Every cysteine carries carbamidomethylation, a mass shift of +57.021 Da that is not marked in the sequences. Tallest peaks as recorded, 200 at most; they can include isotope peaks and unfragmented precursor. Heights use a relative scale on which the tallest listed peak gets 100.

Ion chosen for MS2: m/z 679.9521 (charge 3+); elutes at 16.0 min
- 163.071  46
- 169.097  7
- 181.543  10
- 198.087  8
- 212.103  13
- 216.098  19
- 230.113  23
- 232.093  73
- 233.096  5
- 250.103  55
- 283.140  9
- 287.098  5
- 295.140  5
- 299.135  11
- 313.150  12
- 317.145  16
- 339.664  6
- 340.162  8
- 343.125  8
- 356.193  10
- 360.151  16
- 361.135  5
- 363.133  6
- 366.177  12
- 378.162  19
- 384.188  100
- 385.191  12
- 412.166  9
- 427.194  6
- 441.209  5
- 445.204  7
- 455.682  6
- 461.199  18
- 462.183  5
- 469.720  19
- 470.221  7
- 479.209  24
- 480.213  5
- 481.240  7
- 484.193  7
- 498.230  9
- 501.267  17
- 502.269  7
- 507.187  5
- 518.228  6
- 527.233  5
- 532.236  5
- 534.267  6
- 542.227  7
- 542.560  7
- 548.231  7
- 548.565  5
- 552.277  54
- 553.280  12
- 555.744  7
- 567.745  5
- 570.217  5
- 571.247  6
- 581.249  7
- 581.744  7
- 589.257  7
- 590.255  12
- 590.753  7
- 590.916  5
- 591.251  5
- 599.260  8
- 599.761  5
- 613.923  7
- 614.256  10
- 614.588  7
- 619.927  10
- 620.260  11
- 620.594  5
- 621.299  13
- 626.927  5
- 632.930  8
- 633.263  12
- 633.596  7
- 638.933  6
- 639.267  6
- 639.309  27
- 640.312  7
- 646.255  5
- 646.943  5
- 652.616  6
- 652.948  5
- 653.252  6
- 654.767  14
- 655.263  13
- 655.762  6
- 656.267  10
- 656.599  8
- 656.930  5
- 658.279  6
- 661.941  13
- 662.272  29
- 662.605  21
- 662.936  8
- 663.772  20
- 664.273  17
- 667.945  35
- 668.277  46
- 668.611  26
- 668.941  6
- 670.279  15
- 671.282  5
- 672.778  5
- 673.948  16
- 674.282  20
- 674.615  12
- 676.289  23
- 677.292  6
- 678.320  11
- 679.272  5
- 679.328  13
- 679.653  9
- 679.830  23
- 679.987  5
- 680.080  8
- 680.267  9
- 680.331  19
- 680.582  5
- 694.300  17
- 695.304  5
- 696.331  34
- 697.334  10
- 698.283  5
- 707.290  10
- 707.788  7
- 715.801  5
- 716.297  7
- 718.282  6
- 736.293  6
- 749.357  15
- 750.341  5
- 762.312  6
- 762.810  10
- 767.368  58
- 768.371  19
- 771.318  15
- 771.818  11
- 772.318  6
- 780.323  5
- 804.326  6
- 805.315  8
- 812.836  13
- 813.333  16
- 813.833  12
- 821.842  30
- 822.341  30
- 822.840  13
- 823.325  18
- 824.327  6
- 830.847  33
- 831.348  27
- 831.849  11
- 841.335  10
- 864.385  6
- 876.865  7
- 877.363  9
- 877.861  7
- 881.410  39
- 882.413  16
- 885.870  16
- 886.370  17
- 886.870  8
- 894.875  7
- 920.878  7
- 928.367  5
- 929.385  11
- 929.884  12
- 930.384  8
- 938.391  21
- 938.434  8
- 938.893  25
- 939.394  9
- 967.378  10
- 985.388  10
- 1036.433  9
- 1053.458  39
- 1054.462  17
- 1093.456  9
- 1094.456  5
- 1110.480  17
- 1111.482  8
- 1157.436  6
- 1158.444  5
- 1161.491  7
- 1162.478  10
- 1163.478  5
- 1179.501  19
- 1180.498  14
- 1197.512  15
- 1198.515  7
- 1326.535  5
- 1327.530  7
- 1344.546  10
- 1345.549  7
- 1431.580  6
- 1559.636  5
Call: APNTPASGANGDGSM[+15.9949]SQTQSGS 98%
Elemental formula: C77H124N26O37S
Bonds covered: 19 of 21
Source protein: Protease 1 (P15636)
Position in protein: 287-308
Taxon: Achromobacter lyticus
Specificity: one end was not made by the enzyme
Identified fragments: y2 at 163.071; b2 at 169.097; int NT-H2O at 198.087; int PN at 212.103; int NT at 216.098; int QT at 230.113; y3-H2O at 232.093; y3-H2O isotope at 233.096; y3 at 250.103; b3 at 283.140; int NGD at 287.098; int PNT-H2O at 295.140; int SQT-H2O at 299.135; int PNT at 313.150; int SQT at 317.145; a4 at 356.193; y4-H2O at 360.151; y4-NH3 at 361.135; int M[+15.9949]SQ at 363.133; b4-H2O at 366.177; y4 at 378.162; b4 at 384.188; b4 isotope at 385.191; int SQTQ at 445.204; y5-H2O at 461.199; y5-NH3 at 462.183; y5 at 479.209; y5 isotope at 480.213; b5 at 481.240; int PASGAN at 498.230; b6-H2O at 534.267; b6 at 552.277; b6 isotope at 553.280; y6-H2O at 589.257; b7-H2O at 621.299; b7 at 639.309; b7 isotope at 640.312; parent-H2O^3+ at 673.948; parent-H2O^3+ isotope at 674.282; parent-H2O^3+ 2nd isotope at 674.615; y7-H2O at 676.289; y7-H2O isotope at 677.292; b8-H2O at 678.320; y7 at 694.300; y7 isotope at 695.304; b8 at 696.331; b8 isotope at 697.334; b9-H2O at 749.357; b9-NH3 at 750.341; b9 at 767.368; b9 isotope at 768.371; y8-H2O at 823.325; y8-H2O isotope at 824.327; y8 at 841.335; b10-NH3 at 864.385; b10 at 881.410; b10 isotope at 882.413; y9 at 928.367; b11 at 938.434; y10-H2O at 967.378; y10 at 985.388; b12-NH3 at 1036.433; b12 at 1053.458; b12 isotope at 1054.462; b13-NH3 at 1093.456; b13-NH3 isotope at 1094.456; b13 at 1110.480; b13 isotope at 1111.482; y12 at 1157.436; y12 isotope at 1158.444; b14-H2O at 1179.501; b14-H2O isotope at 1180.498; b14 at 1197.512; b14 isotope at 1198.515; b15-H2O at 1326.535; b15-NH3 at 1327.530; b15 at 1344.546; b15 isotope at 1345.549; b16 at 1431.580; b17 at 1559.636

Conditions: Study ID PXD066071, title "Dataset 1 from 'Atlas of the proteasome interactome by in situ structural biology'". This sample is of Homo sapiens origin. Sample details: treatment: in situ SDA crosslinking with UV; fraction: SEC fraction 10. Digestion enzyme: trypsin. Spectra from Orbitrap Eclipse.